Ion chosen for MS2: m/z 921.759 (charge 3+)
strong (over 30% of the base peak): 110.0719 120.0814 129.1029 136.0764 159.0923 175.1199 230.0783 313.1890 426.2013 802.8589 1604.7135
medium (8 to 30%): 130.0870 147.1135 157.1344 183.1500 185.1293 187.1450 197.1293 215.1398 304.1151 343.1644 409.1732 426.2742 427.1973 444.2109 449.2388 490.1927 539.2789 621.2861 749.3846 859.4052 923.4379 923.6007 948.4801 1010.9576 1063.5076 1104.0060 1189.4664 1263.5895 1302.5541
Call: unknown

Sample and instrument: The protease used was trypsin. Fragment ions were generated by HCD.